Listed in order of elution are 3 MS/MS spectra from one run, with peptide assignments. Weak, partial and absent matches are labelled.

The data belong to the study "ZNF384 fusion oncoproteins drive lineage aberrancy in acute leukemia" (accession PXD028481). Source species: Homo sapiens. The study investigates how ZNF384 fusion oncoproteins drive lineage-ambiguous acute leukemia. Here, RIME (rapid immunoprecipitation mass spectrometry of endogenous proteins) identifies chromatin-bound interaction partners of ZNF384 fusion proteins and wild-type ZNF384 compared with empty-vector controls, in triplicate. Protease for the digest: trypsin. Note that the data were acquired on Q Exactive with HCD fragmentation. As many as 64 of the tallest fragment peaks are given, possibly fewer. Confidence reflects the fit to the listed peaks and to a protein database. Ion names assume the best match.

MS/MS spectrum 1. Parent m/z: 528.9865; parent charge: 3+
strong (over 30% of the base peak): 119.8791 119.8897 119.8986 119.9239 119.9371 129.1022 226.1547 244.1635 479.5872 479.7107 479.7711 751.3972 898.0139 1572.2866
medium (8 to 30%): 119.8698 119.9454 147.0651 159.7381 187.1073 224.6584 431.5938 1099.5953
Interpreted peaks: none
First choice: no reliable match

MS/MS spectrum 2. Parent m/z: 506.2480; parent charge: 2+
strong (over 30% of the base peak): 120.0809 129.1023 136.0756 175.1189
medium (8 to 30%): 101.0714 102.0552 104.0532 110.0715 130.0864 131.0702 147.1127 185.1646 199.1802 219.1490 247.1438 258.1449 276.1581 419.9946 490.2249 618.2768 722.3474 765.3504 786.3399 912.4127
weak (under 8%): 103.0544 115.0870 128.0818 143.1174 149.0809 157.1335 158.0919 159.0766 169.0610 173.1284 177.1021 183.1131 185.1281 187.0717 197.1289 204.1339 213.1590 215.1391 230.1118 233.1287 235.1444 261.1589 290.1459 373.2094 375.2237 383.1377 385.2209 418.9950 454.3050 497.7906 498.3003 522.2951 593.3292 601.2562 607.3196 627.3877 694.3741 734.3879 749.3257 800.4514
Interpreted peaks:
101.0714,Imm-Q
102.0552,Imm-E
120.0809,Imm-F
158.0919,y1-NH3
175.1189,y1
219.1490,a2
247.1438,b2
290.1459,y2
490.2249,y4
601.2562,y5-NH3
618.2768,y5
722.3474,b6
765.3504,y6
912.4127,y7
First choice: VFFQAEDR, high, 95%
Elemental formula: C46H66N12O14 | Bond coverage: 6 of 7 | Taxon: Homo sapiens | Order not shown by the fragments: A5-E6

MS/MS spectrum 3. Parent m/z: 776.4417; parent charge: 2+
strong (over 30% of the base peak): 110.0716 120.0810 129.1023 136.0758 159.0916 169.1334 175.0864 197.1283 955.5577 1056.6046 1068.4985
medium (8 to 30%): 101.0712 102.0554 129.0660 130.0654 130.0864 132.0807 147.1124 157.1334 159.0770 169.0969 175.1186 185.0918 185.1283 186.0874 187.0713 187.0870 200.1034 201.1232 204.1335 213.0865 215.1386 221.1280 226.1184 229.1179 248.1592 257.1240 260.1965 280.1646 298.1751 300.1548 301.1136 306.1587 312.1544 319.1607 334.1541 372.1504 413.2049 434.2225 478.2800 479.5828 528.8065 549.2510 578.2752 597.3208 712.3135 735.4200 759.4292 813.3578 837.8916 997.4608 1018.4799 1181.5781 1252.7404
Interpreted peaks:
101.0712,Imm-Q
102.0554,Imm-E
157.1334,a2
175.1186,y1
185.1283,b2
280.1646,PVT-H2O internal
298.1751,PVT internal
300.1548,b3
312.1544,DPV internal
413.2049,DPVT internal
478.2800,y8^2
528.8065,y9^2
597.3208,b6
759.4292,y6
955.5577,y8
1056.6046,y9
1252.7404,y11
First choice: LADPVTPVETILQR, high, 90%
Elemental formula: C69H118N18O22 | Bond coverage: 6 of 13 | Taxon: Homo sapiens | Order not shown by the fragments: L1-A2, P4-V5, P7-V8, E9-Q13